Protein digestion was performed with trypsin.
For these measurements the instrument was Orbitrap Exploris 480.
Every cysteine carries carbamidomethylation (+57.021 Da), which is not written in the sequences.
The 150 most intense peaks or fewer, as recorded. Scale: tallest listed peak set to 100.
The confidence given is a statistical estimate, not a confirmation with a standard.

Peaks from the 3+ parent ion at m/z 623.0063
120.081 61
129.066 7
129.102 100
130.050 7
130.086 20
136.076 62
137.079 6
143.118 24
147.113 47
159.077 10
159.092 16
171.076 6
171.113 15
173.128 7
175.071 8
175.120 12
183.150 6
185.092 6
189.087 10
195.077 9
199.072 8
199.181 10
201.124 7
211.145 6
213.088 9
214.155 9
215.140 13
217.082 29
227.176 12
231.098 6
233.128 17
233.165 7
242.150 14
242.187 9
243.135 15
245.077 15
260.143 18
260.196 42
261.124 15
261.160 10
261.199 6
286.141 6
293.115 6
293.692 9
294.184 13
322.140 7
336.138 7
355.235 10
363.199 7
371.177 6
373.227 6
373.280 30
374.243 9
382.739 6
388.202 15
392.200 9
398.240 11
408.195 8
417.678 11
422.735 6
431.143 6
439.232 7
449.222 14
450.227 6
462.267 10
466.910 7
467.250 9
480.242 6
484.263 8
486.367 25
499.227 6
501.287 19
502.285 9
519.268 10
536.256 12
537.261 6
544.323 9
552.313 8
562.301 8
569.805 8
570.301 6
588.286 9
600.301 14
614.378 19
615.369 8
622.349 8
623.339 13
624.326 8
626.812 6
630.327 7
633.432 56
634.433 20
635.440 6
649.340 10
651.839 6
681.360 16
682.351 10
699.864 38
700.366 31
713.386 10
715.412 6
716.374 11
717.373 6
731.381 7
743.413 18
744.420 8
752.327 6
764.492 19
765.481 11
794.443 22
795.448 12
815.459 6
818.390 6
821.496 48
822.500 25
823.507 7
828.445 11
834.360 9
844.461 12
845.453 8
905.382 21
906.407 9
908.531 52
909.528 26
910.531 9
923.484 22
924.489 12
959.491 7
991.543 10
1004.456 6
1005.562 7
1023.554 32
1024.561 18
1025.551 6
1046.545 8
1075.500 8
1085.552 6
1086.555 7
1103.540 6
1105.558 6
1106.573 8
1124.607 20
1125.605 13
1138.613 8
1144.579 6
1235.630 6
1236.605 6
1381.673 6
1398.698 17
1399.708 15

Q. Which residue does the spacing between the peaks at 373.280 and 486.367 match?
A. The gap is 113.087, which matches leucine or isoleucine (L/I), residue mass 113.084.

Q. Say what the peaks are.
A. 147.11 y1 +K, 260.20 y2 +L, 373.28 y3 +I, 486.37 y4 +L, 633.43 y5 +F, 382.74 y6++ +M, 821.50 y7 +G, 908.53 y8 +S, 1023.55 y9 +D, 1124.61 y10 +T, 260.14 b2 +MK, 388.20 b3 +Q, 501.29 b4 +L, 614.38 b5 +L, 743.41 b6 +E, 844.46 b7 +T, 422.74 b7++, 959.49 b8 +D, 480.24 b8++, 1103.54 b10 +SG, 129.10 y1-H2O, 130.09 y1-NH3, 242.19 y2-H2O, 1235.63 y11-H2O, 1236.61 y11-NH3, 371.18 b3-NH3, 484.26 b4-NH3, 363.20 b6-H2O++, 336.14 GMF internal, 355.24 QLL internal, 374.24 FLI internal, 392.20 MFL internal, 449.22 GMFL internal, 120.08 Imm-F, 261.20 y2 13C, 450.23 GMFL internal 13C, 634.43 y5 13C, 635.44 y5 13C2, 744.42 b6 13C, 822.50 y7 13C, 823.51 y7 13C2, 909.53 y8 13C, 910.53 y8 13C2, 1024.56 y9 13C, 1125.61 y10 13C

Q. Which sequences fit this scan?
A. MKQLLETDSGMFLILK
Estimated confidence: 0.99

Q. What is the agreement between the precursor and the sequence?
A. Calculated m/z: 623.0071; error: -1.3 ppm.